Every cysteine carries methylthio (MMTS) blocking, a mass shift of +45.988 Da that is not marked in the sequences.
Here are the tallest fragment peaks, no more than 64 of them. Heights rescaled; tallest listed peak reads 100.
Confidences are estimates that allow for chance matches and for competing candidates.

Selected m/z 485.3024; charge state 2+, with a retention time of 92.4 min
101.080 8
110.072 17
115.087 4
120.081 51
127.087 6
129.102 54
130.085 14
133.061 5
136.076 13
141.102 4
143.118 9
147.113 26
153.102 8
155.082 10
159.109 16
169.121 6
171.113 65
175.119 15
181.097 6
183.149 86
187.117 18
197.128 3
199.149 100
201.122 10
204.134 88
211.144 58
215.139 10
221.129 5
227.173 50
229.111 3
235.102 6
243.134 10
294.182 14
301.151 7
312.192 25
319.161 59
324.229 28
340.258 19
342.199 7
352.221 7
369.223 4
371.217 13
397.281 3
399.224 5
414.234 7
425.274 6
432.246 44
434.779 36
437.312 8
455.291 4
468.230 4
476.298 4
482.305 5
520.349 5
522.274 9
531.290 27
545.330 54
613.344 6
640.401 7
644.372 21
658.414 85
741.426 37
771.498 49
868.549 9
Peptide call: TPLLLIDGK
Reliability: 99%
Elemental formula: C45H80N10O13
Calculated mass: 968.5906 Da
Mass error: -0.4 ppm
Matched intensity: 62%
Bond coverage: 8 of 8
Neutral mass: 968.590 Da
Residues whose order the peaks leave open: none
Explained peaks: 147.113: y1, 204.134: y2, 319.161: y3, 432.246: y4, 545.330: y5, 658.414: y6, 771.498: y7, 868.549: y8, 434.779: y8²⁺, 312.192: b3, 425.274: b4, 129.102: y1-H2O, 130.085: y1-NH3, 301.151: y3-H2O, 414.234: y4-H2O, 640.401: y6-H2O, 181.097: b2-H2O, 294.182: b3-H2O, 520.349: b5-H2O, 171.113: a2, 397.281: a4, 476.298: precursor-H2O²⁺, 183.149: internal PL-CO, 211.144: internal PL, 324.229: internal PLL, 340.258: internal LLL, 399.224: internal LIDG, 437.312: internal PLLL

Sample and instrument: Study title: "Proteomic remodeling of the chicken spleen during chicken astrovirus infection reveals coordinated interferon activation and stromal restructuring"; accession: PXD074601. Sample from Gallus gallus. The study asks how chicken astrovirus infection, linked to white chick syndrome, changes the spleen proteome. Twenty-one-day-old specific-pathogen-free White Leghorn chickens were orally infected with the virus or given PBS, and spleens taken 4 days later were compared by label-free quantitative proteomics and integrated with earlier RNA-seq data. The sample: strain: specific-pathogen-free White Leghorn; material: spleen; time: 4 days post-infection. Digestion protease: trypsin. Mass spectrometer used: Q Exactive.